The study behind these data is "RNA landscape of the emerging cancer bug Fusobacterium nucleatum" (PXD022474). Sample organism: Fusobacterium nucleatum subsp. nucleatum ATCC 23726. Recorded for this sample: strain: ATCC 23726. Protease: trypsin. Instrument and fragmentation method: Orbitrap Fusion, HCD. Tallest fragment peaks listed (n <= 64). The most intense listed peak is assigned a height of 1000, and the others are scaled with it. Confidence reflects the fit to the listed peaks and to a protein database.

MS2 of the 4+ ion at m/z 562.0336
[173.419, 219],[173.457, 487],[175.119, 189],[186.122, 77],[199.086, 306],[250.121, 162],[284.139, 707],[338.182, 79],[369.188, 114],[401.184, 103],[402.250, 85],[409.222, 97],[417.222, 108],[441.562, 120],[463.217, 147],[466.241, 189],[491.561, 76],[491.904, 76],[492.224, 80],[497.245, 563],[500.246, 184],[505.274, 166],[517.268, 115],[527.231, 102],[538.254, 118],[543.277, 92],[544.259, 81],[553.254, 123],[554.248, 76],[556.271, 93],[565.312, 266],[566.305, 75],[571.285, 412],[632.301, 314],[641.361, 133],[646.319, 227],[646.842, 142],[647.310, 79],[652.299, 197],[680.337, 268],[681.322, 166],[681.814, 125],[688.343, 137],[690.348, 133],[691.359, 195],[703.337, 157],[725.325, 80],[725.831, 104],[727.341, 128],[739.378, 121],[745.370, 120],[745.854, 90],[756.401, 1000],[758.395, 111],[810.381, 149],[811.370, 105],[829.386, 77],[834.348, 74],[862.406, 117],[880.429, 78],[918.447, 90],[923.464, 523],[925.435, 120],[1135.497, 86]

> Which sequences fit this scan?
- DREVTPAWRPNGSVDVQYR (prob. 99%)

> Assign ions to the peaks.
y1+	175.119
y2+	338.182
b3+	401.184
b11+++	441.562
y3+	466.241
b4+	500.246
y4+	565.312
y5+	680.337
b6-NH3+	681.322
b12++	690.348
y8+	923.464

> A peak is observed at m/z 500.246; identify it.
m/z 500.246 is identified as b4+, representing the first 4 residues (DREV), charge 1+.

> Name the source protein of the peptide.
Major outer membrane protein (PSR69_01765, A0AAX3MBK8), residues 47 to 65.

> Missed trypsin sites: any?
Missed after R2; count 1.